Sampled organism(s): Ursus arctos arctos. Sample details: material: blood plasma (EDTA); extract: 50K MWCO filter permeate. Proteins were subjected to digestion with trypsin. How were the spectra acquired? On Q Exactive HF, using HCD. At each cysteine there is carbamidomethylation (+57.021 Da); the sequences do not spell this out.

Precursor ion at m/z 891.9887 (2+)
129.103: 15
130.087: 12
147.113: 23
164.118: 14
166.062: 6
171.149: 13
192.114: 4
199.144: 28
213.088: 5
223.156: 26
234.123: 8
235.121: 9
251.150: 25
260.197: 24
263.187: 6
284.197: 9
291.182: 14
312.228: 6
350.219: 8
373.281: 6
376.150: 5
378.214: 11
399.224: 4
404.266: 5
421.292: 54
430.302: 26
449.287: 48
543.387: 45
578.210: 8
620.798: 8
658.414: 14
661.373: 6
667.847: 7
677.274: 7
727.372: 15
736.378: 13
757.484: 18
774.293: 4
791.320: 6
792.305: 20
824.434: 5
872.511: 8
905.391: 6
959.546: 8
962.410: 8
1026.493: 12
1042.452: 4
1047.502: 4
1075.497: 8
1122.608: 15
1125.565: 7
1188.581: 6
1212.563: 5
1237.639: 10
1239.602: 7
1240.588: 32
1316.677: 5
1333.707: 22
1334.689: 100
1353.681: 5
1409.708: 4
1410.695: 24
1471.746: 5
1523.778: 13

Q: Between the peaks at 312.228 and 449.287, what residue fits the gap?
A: Gap 137.059: histidine (H), residue mass 137.059.

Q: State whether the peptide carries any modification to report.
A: Yes. To report: deamidation on N9.

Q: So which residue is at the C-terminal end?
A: The residue is lysine (K).

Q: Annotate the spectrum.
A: 147.11 = y1; 260.20 = y2; 373.28 = y3; 430.30 = y4; 543.39 = y5; 658.41 = y6; 757.48 = y7; 872.51 = y8; 959.55 = y9; 1122.61 = y10; 1237.64 = y11; 1334.69 = y12; 667.85 = y12 2+; 1471.75 = y13; 736.38 = y13 2+; 199.14 = b2; 312.23 = b3; 449.29 = b4; 661.37 = b6; 824.43 = b7; 1026.49 = b9; 1125.57 = b10; 1240.59 = b11; 620.80 = b11 2+; 1353.68 = b12; 1410.70 = b13; 1523.78 = b14; 129.10 = y1-H2O; 130.09 = y1-NH3; 1316.68 = y12-H2O; 727.37 = y13-H2O 2+; 171.15 = a2; 421.29 = a4; 213.09 = int(PD); 223.16 = int(LH-CO); 235.12 = int(HP); 251.15 = int(LH); 284.20 = int(IGL); 350.22 = int(VLH); 376.15 = int(PDY); 399.22 = int(DIGL); 578.21 = int(PDYSN[+0.9840])

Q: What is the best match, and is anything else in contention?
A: {"VVLHPDYSN[+0.9840]VDIGLIK": "very high"}